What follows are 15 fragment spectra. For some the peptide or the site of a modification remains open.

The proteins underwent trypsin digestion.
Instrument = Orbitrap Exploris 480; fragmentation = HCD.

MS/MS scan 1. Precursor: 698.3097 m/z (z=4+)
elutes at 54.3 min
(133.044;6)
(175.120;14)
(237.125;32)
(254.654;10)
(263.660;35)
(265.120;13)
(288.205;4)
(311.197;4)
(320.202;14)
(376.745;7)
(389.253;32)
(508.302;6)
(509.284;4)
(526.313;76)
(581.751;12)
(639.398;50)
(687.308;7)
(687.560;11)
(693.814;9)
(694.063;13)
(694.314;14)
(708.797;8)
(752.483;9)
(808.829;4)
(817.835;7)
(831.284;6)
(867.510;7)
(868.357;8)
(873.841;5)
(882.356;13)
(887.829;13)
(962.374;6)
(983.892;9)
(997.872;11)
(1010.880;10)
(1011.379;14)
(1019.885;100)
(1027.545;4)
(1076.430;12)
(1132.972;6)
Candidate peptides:
#1 TYINQLSMNSPEMSEC[Carbamidomethyl]DILHTLR, carrying a calcium ion in place of two protons (+37.947 Da) at an undetermined site [0.40]
#2 other [0.60]
Labelled peaks:
- Imm-C(cam), 133.044
- y1, 175.120
- a2, 237.125
- y4-H2O++, 254.654
- y4++, 263.660
- b2, 265.120
- y2, 288.205
- y5-H2O++, 311.197
- y5++, 320.202
- y6++, 376.745
- y3, 389.253
- y4-H2O, 508.302
- y4-NH3, 509.284
- y4, 526.313
- y5, 639.398
- p-H2O++++, 693.814
- p-NH3++++, 694.063
- p-NH3++++ 13C, 694.314
- y6, 752.483
- y7, 867.510
- y8, 1027.545

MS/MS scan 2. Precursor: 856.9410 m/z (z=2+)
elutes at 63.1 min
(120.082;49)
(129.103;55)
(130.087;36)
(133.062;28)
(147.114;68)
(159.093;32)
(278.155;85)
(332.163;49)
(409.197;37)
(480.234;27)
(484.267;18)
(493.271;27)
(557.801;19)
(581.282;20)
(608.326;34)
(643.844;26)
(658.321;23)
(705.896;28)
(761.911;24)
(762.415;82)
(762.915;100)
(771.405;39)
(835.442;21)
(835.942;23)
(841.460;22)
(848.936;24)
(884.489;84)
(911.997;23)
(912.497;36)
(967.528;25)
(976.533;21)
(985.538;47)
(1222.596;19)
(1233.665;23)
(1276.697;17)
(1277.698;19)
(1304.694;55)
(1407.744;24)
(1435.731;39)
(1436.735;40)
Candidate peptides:
#1 [Carbamyl]-LDRTEIITFTAMMK [0.45]
#2 other [0.55]
Labelled peaks:
- Imm-F, 120.082
- a1, 129.103
- y1-NH3, 130.087
- y1, 147.114
- y2, 278.155
- y3, 409.197
- y4, 480.234
- b8-H2O++, 484.267
- b8++, 493.271
- b9-H2O++, 557.801
- y5, 581.282
- b10-H2O++, 608.326
- b11-H2O++, 643.844
- b5, 658.321
- b6, 771.405
- b7, 884.489
- b8-H2O, 967.528
- b8, 985.538
- b10, 1233.665
- a11, 1276.697
- a11 13C, 1277.698
- b11, 1304.694
- a12, 1407.744
- b12, 1435.731
- b12 13C, 1436.735

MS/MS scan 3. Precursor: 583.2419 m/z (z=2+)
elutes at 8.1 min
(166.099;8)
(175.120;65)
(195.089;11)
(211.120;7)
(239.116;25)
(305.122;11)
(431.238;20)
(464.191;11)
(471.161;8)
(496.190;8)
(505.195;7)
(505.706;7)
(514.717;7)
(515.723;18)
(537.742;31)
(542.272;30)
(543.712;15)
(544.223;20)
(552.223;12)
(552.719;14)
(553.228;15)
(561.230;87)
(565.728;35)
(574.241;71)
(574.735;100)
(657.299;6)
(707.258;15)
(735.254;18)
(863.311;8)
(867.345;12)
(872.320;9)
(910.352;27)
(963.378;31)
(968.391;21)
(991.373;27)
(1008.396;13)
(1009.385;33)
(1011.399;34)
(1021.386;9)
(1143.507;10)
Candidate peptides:
#1 HTAC[Carbamidomethyl]NEQQR with a sodium ion in place of a proton (+21.982 Da); the site is not settled [0.90]
Labelled peaks:
- y1, 175.120
- a2, 211.120
- b2, 239.116
- y3, 431.238
- y7++, 464.191
- b8++, 496.190
- y8-H2O++, 505.706
- y8++, 514.717
- p-H2O++, 574.241
- p-NH3++, 574.735
- a6, 707.258
- b6, 735.254
- b7, 863.311
- y7-NH3, 910.352
- a8, 963.378
- b8, 991.373
- y8-NH3, 1011.399

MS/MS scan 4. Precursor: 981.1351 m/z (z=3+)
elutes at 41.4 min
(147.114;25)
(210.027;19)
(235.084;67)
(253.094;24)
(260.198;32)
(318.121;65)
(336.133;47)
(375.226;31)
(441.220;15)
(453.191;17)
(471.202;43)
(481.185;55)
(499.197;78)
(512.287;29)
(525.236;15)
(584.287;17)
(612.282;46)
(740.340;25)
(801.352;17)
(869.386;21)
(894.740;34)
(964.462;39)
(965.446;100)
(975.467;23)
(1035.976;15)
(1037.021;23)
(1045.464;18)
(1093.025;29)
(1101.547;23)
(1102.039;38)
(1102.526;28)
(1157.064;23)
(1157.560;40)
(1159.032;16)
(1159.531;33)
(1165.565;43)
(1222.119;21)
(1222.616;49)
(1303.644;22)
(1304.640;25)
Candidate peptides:
#1 HN[Ammonia-loss]TYLQEC[Carbamidomethyl]TGQREPTYQLNIHDIK [0.75]
#2 other [0.25]
Labelled peaks:
- y1, 147.114
- b2, 235.084
- int. HD, 253.094
- y2, 260.198
- b3-H2O, 318.121
- b3, 336.133
- y3, 375.226
- a4, 471.202
- b4-H2O, 481.185
- b4, 499.197
- y4, 512.287
- a5, 584.287
- b5, 612.282
- b6, 740.340
- b7, 869.386
- p-NH3+++, 975.467
- y17++, 1037.021
- b17++, 1045.464
- y18-NH3++, 1093.025
- y18++, 1101.547
- y18++ 13C, 1102.039
- y19-NH3++, 1157.064
- y19-NH3++ 13C, 1157.560
- b19++, 1159.032
- b19++ 13C, 1159.531
- y19++, 1165.565
- y20++, 1222.119
- y20++ 13C, 1222.616
- y21++, 1303.644

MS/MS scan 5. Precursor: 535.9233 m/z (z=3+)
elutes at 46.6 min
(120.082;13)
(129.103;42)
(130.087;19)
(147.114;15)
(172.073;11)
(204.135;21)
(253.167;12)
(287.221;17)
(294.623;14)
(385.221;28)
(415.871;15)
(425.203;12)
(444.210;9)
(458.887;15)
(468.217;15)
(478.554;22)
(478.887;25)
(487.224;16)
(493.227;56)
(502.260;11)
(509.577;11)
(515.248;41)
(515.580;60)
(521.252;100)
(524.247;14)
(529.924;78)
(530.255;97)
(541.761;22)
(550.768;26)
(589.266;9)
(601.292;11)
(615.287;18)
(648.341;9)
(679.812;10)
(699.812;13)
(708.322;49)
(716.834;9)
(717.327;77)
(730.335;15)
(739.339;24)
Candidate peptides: none found

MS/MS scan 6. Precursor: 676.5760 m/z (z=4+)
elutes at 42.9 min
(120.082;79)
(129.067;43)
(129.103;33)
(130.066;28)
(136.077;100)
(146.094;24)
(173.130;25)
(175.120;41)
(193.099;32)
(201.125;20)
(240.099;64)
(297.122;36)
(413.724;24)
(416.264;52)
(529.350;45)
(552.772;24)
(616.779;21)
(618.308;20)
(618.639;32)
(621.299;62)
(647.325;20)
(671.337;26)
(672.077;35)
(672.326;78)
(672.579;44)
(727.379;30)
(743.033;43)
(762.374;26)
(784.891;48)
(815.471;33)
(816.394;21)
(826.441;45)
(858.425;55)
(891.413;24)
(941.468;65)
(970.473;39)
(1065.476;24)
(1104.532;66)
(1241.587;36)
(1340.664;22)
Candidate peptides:
#1 QQGYSTVSHFN[Deamidated]IVHYDC[Carbamidomethyl]HLAAVR [0.98]
Mods: deamidation on N11 and carbamidomethylation on C17 | Error: +3.3 ppm
Labelled peaks:
- Imm-F, 120.082
- Imm-Y, 136.077
- int. TV-CO, 173.130
- y1, 175.120
- int. TV, 201.125
- b2-NH3, 240.099
- b3-NH3, 297.122
- y7++, 413.724
- y4, 416.264
- y5, 529.350
- y9++, 552.772
- b11-H2O++, 616.779
- y15+++, 618.308
- y15+++ 13C, 618.639
- y10++, 621.299
- p-H2O++++, 672.077
- p-NH3++++, 672.326
- p-NH3++++ 13C, 672.579
- y12++, 727.379
- y19+++, 743.033
- y13++, 784.891
- y21+++, 816.394
- y7, 826.441
- y14++, 858.425
- y8, 941.468
- y16++, 970.473
- y9, 1104.532
- y10, 1241.587
- y11, 1340.664

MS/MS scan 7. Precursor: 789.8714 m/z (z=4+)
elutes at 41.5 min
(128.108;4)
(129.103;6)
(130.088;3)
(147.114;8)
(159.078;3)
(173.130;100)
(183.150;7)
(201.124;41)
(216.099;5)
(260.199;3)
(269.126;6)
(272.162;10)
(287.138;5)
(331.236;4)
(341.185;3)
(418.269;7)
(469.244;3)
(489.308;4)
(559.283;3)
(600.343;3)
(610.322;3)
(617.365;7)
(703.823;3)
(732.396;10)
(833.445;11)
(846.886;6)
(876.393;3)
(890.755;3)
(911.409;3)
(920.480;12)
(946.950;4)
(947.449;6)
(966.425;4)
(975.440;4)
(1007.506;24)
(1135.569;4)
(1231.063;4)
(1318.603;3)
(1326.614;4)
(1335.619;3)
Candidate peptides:
#1 TVASQPISTQTLVEGENDEQSSTDQASAIK and a sodium ion in place of a proton (+21.982 Da), position not fixed by the fragments [0.40]
#2 other [0.60]
Labelled peaks:
- y1-H2O, 129.103
- y1-NH3, 130.088
- y1, 147.114
- int. AS, 159.078
- a2, 173.130
- b2, 201.124
- int. SQ, 216.099
- y2, 260.199
- int. ASQ-H2O, 269.126
- b3, 272.162
- int. ASQ, 287.138
- y3, 331.236
- b4-H2O, 341.185
- y4, 418.269
- b5-H2O, 469.244
- y5, 489.308
- y11-H2O++, 559.283
- y6-NH3, 600.343
- y6, 617.365
- y7, 732.396
- y8, 833.445
- y9, 920.480
- y10, 1007.506
- y11, 1135.569
- y25-H2O++, 1326.614
- y25++, 1335.619

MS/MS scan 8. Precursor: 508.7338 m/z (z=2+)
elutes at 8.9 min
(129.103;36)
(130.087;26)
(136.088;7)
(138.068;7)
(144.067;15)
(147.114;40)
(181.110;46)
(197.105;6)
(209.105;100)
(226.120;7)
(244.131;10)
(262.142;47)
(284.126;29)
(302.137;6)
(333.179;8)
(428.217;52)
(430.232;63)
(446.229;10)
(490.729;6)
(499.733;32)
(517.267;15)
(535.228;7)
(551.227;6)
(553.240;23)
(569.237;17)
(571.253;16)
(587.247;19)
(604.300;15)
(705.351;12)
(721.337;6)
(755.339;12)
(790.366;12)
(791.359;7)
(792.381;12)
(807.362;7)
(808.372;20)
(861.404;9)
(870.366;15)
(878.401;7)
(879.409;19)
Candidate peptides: no reliable match

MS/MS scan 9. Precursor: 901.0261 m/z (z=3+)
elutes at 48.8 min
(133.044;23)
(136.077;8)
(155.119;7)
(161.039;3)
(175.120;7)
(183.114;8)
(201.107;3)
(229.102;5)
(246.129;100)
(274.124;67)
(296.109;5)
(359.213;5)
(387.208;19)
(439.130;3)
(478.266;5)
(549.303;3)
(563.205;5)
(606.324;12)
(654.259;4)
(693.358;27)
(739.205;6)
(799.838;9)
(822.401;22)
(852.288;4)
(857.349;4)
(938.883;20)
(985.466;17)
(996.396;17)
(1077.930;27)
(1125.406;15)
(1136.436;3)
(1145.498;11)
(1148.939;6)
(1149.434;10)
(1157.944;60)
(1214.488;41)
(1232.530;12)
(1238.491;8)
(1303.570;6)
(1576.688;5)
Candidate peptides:
#1 C[Carbamidomethyl]LIC[Carbamidomethyl]YDYDLC[Carbamidomethyl]ASC[Carbamidomethyl]YESGATTTR plus a sodium ion in place of a proton (+21.982 Da), site not determined [0.90]
Labelled peaks:
- a1, 133.044
- Imm-Y, 136.077
- y1, 175.120
- a2, 246.129
- b2, 274.124
- a3, 359.213
- b3, 387.208
- int. C[Carbamidomethyl]YD, 439.130
- y4, 478.266
- y5, 549.303
- y6, 606.324
- y7, 693.358
- y8, 822.401
- y15++, 857.349
- y16++, 938.883
- y9, 985.466
- y17++, 996.396
- y18++, 1077.930
- b8, 1125.406
- y10, 1145.498
- y19-H2O++, 1148.939
- y19-NH3++, 1149.434
- y19++, 1157.944
- y20++, 1214.488
- y11, 1232.530
- b9, 1238.491
- y12, 1303.570
- y14, 1576.688

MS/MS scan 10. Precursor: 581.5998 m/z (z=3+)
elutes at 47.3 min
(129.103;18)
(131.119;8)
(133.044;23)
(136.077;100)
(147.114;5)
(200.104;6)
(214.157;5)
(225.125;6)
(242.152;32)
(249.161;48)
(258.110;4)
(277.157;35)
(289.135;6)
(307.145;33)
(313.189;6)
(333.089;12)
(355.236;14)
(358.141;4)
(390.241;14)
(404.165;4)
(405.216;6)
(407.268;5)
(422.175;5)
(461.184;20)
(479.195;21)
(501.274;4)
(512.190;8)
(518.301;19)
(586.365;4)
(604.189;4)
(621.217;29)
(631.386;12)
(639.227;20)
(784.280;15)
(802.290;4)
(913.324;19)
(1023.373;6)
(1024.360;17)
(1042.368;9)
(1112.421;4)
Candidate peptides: not identified

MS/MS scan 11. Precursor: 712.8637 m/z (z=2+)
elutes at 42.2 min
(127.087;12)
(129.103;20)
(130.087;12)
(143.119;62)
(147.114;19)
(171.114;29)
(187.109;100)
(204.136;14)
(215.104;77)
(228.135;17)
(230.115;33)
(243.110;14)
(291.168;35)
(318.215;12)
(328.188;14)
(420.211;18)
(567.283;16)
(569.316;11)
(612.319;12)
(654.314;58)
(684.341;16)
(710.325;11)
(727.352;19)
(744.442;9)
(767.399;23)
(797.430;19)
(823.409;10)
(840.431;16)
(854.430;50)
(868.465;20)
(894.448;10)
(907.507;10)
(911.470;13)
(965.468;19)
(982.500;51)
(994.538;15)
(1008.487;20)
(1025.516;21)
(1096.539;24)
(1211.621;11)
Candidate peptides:
#1 GITQNALDYMK[Carbamyl]K [0.90]
Mods: carbamylation on K11 | Error: -0.1 ppm
Labelled peaks:
- y1-H2O, 129.103
- y1-NH3, 130.087
- a2, 143.119
- y1, 147.114
- b2, 171.114
- y2, 318.215
- y4, 612.319
- y5-NH3, 710.325
- y5, 727.352
- y6-NH3, 823.409
- y6, 840.431
- y7-NH3, 894.448
- y7, 911.470
- y8-NH3, 1008.487
- y8, 1025.516

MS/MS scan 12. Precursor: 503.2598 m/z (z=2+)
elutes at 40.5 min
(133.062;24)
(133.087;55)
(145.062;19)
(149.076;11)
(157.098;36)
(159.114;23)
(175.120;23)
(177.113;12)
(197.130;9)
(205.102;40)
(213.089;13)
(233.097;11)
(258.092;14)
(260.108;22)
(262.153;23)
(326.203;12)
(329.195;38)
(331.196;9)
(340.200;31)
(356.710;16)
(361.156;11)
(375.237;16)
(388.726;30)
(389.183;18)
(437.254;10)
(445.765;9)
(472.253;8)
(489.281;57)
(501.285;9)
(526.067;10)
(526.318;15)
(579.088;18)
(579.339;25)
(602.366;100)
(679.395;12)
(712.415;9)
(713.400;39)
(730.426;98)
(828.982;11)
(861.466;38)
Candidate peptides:
#1 [Carbamyl]-TMQLNLSR [0.90]
Mods: carbamylation on the N-terminus | Error: -2.3 ppm
Labelled peaks:
- b1, 145.062
- y1, 175.120
- b2-H2O, 258.092
- int. MQ, 260.108
- y2, 262.153
- y6-H2O++, 356.710
- y3, 375.237
- y4-NH3, 472.253
- y4, 489.281
- y5, 602.366
- y6-H2O, 712.415
- y6-NH3, 713.400
- y6, 730.426
- y7, 861.466

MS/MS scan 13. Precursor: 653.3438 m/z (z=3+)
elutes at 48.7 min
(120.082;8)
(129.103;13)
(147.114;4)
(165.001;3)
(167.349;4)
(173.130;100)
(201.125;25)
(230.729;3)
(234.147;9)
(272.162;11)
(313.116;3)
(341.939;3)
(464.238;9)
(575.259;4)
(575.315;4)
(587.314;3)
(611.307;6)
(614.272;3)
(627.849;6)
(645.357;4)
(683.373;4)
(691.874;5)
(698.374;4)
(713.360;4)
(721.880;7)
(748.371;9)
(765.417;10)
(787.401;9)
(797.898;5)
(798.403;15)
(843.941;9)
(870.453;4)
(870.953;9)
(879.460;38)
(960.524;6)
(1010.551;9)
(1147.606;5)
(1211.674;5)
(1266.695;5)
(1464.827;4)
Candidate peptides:
#1 SIAIMRPNN[Deamidated]LVHFTESK [0.60]
#2 SIAIMRPN[Deamidated]NLVHFTESK [0.35]
Labelled peaks (best match):
- Imm-F, 120.082
- y1-H2O, 129.103
- y1, 147.114
- a2, 173.130
- b2, 201.125
- y2, 234.147
- b3, 272.162
- y4, 464.238
- y5, 611.307
- y12-NH3++, 713.360
- y12++, 721.880
- y6, 748.371
- y13++, 787.401
- y14++, 843.941
- y15-H2O++, 870.453
- y15-NH3++, 870.953
- y15++, 879.460
- y8, 960.524

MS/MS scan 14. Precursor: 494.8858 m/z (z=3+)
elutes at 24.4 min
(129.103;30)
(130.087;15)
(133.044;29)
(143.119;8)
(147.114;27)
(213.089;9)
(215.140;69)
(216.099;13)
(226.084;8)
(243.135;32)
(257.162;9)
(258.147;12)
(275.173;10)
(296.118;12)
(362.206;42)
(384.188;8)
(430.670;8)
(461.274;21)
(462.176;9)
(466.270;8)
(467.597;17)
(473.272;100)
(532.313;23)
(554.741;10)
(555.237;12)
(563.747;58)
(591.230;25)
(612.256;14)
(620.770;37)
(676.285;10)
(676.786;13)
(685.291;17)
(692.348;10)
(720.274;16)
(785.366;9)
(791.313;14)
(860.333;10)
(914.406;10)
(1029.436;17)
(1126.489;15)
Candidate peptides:
#1 LENPDEAC[Carbamidomethyl]AVSQK with a sodium ion in place of a proton (+21.982 Da); the site is not settled [0.90]
Labelled peaks:
- y1-H2O, 129.103
- y1-NH3, 130.087
- Imm-C(cam), 133.044
- y1, 147.114
- int. PD, 213.089
- a2, 215.140
- int. SQ, 216.099
- b2, 243.135
- y2-H2O, 257.162
- y2-NH3, 258.147
- y2, 275.173
- y3, 362.206
- y4, 461.274
- y5, 532.313
- y10-H2O++, 554.741
- y10-NH3++, 555.237
- y10++, 563.747
- y11-NH3++, 612.256
- y11++, 620.770
- y12-H2O++, 676.285
- y12-H2O++ 13C, 676.786
- y12++, 685.291
- y6, 692.348
- y8, 914.406
- y9, 1029.436
- y10, 1126.489

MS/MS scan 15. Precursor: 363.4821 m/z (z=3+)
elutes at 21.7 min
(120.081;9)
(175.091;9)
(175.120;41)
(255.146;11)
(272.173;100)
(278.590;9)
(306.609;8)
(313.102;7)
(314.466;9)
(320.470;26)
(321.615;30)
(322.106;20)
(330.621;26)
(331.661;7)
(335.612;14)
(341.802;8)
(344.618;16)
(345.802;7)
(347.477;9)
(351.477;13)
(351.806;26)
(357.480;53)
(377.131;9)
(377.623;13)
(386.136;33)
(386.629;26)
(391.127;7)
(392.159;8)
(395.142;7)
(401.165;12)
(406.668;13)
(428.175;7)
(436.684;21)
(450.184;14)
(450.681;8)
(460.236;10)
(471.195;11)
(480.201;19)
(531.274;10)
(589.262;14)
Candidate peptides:
#1 ESAFQSEPR with a calcium ion in place of two protons (+37.947 Da); the site is not settled [0.90]
Labelled peaks:
- Imm-F, 120.081
- y1, 175.120
- y2-NH3, 255.146
- y2, 272.173
- y8+++, 320.470
- p-H2O+++, 357.480
- y6-H2O++, 392.159
- y6++, 401.165
- y7-NH3++, 428.175
- y7++, 436.684
- y8-H2O++, 471.195
- y8++, 480.201